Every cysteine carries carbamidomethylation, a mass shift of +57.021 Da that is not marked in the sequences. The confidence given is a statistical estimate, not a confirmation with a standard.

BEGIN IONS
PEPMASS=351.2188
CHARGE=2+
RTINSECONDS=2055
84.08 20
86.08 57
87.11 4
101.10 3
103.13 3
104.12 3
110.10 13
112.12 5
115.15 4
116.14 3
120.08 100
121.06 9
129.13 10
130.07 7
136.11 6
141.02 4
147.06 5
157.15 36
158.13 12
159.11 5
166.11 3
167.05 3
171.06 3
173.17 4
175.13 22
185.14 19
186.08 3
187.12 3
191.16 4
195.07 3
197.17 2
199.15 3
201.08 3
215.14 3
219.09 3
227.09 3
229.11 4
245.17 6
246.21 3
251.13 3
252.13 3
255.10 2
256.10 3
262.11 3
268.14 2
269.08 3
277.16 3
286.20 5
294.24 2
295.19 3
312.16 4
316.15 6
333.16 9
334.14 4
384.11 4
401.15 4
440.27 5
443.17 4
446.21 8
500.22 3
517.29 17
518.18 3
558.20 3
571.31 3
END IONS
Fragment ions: L/I immonium (86.08), a2 (157.15), y1 (175.13), b2 (185.14), b3 (256.10), y2 (262.11), y3 (333.16), b5 (440.27), y4 (446.21), y5-NH3 (500.22), y5 (517.29), y5 M+1 (518.18)
Peptide matches:
#1 ALAIASR 0.99
Error: -0.2 ppm
Intensity explained: 36%
Backbone bonds with an ion: 5 of 6
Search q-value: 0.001
Species: Escherichia coli
Precursor neutral mass: 700.423 Da

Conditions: organism=Escherichia coli. The study compares the proteome of an ancestral methanol-dependent Escherichia coli strain (BW25113 ΔfrmA ΔtpiA expressing mdh, hps and phi) grown on methanol plus pyruvate with that of an evolved synthetic methylotroph grown on methanol alone. Five biological replicate cultures per strain were harvested at mid-exponential phase and analysed by label-free proteomics. Sample conditions: material: cells. The proteins underwent trypsin digestion. Which instrument? Orbitrap Fusion Lumos. Fragment tolerance: 0.5 m/z.